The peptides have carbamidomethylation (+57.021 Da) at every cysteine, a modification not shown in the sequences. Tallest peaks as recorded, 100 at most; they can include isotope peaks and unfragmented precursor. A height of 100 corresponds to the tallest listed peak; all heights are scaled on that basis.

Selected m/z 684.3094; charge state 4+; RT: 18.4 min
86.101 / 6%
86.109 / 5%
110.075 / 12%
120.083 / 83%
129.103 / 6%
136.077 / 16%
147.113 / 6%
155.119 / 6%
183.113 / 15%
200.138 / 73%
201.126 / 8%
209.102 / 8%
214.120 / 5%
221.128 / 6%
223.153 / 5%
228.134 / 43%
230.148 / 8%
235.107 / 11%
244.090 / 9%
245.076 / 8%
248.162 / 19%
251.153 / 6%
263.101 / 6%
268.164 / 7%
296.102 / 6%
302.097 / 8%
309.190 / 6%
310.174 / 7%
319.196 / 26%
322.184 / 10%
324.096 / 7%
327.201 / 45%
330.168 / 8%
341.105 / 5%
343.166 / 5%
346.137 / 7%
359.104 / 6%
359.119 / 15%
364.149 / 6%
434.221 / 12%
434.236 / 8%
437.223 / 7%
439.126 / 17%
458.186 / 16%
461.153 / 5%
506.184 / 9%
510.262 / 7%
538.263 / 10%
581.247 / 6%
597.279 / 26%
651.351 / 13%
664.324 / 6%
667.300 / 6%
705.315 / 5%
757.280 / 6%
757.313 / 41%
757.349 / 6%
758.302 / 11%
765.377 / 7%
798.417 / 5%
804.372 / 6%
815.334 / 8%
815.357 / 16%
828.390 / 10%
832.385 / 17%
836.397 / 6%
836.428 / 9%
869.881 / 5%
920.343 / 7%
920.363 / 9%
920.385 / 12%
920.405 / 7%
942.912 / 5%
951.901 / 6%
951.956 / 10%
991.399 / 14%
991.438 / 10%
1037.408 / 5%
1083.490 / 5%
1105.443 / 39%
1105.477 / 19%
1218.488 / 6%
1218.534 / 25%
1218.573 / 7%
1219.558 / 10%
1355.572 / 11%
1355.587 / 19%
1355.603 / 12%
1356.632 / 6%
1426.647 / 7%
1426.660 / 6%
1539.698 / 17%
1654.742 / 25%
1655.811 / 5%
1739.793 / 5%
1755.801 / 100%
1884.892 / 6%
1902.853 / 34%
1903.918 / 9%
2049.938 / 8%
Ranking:
1. NLVGGEDFFTDLAHLNAYCYDATK 99%
Elemental formula: C122H176N30O40S
Monoisotopic mass: 2733.2381 Da
Explained intensity: 65%
Backbone bonds with an ion: 19 of 23
Order not fixed by the main ion series: N1-L2, G4-D7
Identified fragments: 120.08 (F immonium) | 129.10 (y(1)-H2O) | 136.08 (Y immonium) | 147.11 (y(1)) | 200.14 (a(2)) | 209.10 (y(4)-NH3^2+) | 214.12 (int(VGG)) | 228.13 (b(2)) | 230.15 (y(2)-H2O) | 235.11 (int(AY)) | 244.09 (int(GGE)) | 245.08 (int(ED)) | 248.16 (y(2)) | 263.10 (int(DF)) | 302.10 (int(GED)) | 309.19 (b(3)-H2O) | 310.17 (b(3)-NH3) | 319.20 (y(3)) | 327.20 (b(3)) | 330.17 (int(TDL)) | 346.14 (int(FTD-H2O)) | 359.12 (int(GGED)) | 364.15 (int(FTD)) | 434.22 (y(4)) | 439.13 (int(CYD)) | 597.28 (y(5)) | 667.30 (b(7)-H2O) | 705.32 (y(12)-NH3^2+) | 757.31 (y(6)) | 815.36 (b(8)-NH3) | 832.39 (b(8)) | 869.88 (y(15)-NH3^2+) | 920.39 (y(7)) | 951.96 (y(16)^2+) | 991.44 (y(8)) | 1105.48 (y(9)) | 1218.53 (y(10)) | 1355.60 (y(11)) | 1426.65 (y(12)) | 1539.70 (y(13)) | 1654.74 (y(14)) | 1755.80 (y(15)) | 1884.89 (y(16)-H2O) | 1902.85 (y(16)) | 2049.94 (y(17))

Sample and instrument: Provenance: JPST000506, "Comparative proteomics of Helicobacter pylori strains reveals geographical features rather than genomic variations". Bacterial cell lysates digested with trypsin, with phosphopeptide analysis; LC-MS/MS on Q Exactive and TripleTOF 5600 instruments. Experimental condition: organism: Helicobacter pylori. Peptides were produced with trypsin as the protease.